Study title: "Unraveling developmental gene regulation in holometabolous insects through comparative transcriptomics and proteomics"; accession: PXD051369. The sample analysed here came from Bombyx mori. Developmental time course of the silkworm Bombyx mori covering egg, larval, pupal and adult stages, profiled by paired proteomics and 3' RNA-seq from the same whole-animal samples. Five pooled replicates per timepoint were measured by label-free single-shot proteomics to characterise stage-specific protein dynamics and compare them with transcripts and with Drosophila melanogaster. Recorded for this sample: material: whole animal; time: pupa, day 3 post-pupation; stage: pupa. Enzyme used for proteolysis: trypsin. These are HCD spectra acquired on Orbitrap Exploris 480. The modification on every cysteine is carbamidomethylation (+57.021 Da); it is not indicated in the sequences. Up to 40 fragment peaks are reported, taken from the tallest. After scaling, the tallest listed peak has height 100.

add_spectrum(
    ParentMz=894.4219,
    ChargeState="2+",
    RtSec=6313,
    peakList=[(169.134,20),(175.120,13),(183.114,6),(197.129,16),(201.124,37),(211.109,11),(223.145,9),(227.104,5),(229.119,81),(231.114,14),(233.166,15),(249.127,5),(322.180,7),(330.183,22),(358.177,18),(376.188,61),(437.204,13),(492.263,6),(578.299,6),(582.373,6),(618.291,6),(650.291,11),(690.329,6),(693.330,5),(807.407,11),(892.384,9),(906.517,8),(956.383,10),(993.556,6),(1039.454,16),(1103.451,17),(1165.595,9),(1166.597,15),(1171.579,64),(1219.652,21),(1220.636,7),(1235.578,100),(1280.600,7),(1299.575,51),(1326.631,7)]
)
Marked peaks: internal-PV-CO 169.134, y1 175.120, internal-PV 197.129, a2 201.124, b2-H2O 211.109, b2 229.119, b3-H2O 358.177, b3 376.188, y4 492.263, y11-CH4SO++ 618.291, y11++ 650.291, y6-CH4SO 690.329, y8-CH4SO 892.384, y8 956.383, y9-CH4SO 1039.454, y9 1103.451, y11-CH4SO 1235.578, y11 1299.575
Peptide matches:
#1 EVFIPVFSDM(ox)DVAM(ox)R (99%)
Theoretical neutral mass: 1786.8270 Da
Share of listed intensity explained: 64%
Cleavages seen: 7 of 14
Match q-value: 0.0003
Source protein: ATP-citrate synthase (A0A8R2R5N8)
Protein positions: 536-550
Measured neutral mass: 1786.829 Da
Stretches of unproven order: E1-V2, P5-V6, S8-D11, V12-M14